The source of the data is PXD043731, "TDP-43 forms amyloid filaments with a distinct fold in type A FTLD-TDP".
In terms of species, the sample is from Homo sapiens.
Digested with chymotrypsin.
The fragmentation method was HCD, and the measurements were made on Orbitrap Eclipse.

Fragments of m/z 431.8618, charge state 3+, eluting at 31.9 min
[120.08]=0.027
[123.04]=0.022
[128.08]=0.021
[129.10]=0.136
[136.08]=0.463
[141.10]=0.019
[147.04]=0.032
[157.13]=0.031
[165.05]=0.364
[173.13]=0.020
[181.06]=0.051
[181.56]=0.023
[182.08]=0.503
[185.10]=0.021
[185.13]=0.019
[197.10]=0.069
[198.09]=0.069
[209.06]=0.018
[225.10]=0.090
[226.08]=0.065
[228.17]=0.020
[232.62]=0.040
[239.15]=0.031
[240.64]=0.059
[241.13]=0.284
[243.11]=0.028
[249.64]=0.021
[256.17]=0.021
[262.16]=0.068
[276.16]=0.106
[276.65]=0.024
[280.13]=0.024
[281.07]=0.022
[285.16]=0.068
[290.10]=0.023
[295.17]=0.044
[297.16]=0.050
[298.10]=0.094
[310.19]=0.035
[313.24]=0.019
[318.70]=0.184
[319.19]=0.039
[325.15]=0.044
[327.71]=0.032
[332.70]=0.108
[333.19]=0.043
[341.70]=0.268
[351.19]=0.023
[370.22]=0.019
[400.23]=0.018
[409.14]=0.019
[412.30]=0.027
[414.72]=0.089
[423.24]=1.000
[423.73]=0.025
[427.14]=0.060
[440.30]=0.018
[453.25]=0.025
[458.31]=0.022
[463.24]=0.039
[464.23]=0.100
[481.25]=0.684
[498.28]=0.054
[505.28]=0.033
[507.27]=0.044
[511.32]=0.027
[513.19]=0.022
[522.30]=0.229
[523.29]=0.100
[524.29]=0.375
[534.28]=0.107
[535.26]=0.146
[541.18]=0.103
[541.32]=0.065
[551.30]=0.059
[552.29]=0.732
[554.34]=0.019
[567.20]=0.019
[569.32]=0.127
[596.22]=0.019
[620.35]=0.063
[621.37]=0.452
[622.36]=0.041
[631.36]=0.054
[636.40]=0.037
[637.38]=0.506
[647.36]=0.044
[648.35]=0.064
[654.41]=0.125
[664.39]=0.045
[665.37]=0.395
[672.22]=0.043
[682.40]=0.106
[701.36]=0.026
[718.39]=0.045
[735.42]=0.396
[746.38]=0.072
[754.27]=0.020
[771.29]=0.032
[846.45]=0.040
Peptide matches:
1) C[Carbamidomethyl]HENMVKVGGY | good, 90%
PTMs: carbamidomethylation on C1
Chemical formula: C54H84N16O17S2
Calculated monoisotopic mass: 1292.5642 Da
Error: -0.5 ppm
Intensity explained: 14%
Bond coverage: 6 of 10
Taxon: Homo sapiens
Precursor neutral mass: 1292.564 Da
Peptide ends: one end was not made by the enzyme
Order not shown by the fragments: C1-H2, K7-G10
Annotation: 182.08 y_1 | 136.08 Imm-Y | 541.18 b_4 | 523.29 y_5 | 298.10 b_2 | 427.14 b_3 | 672.22 b_5 | 622.36 y_6 | 771.29 b_6 | 513.19 a_4 | 754.27 b_6-NH3